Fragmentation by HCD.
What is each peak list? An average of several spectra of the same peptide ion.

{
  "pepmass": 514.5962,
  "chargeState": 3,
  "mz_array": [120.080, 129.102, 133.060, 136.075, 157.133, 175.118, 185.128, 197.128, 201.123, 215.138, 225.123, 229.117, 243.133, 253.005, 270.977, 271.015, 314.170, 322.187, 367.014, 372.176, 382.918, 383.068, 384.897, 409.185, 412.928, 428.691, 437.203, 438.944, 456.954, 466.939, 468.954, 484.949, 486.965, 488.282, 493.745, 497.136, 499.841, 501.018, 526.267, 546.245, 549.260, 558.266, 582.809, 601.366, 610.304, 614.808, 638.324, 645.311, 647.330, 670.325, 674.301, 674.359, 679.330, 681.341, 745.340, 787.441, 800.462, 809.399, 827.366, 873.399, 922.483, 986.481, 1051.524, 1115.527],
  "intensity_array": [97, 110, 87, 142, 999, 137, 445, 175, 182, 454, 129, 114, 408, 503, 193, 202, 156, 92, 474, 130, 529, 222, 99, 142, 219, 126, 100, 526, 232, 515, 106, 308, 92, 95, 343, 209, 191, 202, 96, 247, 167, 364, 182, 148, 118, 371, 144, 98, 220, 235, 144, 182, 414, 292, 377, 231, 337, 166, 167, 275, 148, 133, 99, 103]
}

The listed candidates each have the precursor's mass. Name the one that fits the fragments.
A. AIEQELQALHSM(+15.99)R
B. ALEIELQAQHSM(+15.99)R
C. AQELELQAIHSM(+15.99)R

Answer: B
Looking at matched b and y ions, we get 7 for A, 15 for B and 3 for C.

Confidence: confident
Marked peaks: a2 = 157.133, y1 = 175.118, b2 = 185.128, b3 = 314.170, int. EIE = 372.176, y3 = 409.185, y7-NH3²⁺ = 428.691, y7²⁺ = 437.203, y8²⁺ = 493.745, y9-CH4SO²⁺ = 526.267, y4 = 546.245, y9-H2O²⁺ = 549.260, y9²⁺ = 558.266, y10-CH4SO²⁺ = 582.809, y5-CH4SO = 610.304, y10²⁺ = 614.808, y11-CH4SO²⁺ = 647.330, y11-H2O²⁺ = 670.325, y5 = 674.301, y11²⁺ = 679.330, y6-CH4SO = 681.341, y6 = 745.340, y7-CH4SO = 809.399, y7 = 873.399, y8-CH4SO = 922.483, y8 = 986.481, y9-CH4SO = 1051.524, y9 = 1115.527